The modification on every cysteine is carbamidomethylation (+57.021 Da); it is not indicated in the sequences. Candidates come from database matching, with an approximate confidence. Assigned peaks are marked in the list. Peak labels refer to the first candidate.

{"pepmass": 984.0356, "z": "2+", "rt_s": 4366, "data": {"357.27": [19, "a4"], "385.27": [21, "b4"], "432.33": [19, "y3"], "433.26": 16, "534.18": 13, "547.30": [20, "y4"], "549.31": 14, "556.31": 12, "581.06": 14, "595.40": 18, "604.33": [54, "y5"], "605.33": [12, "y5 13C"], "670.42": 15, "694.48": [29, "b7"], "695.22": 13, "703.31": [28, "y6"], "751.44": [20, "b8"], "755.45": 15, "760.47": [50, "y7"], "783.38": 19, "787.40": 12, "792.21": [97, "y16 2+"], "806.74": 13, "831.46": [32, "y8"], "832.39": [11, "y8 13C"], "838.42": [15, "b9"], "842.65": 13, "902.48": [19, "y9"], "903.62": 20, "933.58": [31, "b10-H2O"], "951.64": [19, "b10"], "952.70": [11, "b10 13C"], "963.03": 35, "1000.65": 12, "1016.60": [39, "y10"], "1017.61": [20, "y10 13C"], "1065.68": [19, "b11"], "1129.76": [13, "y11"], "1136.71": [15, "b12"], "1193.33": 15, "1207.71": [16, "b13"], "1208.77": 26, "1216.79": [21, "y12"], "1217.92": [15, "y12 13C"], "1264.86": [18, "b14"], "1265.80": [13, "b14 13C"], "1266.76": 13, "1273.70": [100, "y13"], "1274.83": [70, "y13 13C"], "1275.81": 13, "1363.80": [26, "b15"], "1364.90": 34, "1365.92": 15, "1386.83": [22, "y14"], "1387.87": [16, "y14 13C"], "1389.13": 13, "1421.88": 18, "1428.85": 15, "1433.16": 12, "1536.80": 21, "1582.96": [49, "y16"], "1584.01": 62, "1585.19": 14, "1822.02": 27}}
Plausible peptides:
#1 AVDVPVIGSLNAAGVGN[Deamidated]WVK - 95%
Share of listed intensity explained: 64%
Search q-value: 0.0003
Protein match: Dihydroorotate dehydrogenase 2 (H641_03812, U1FC64)
Location: 102-121
Taxon: Cutibacterium granulosum

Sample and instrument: The material is from Cutibacterium granulosum DSM 20700. The digesting enzyme was trypsin. The peptide ions were fragmented by CID; the mass spectrometer was Orbitrap Fusion Lumos. Expect fragment mass errors of up to 0.5 m/z.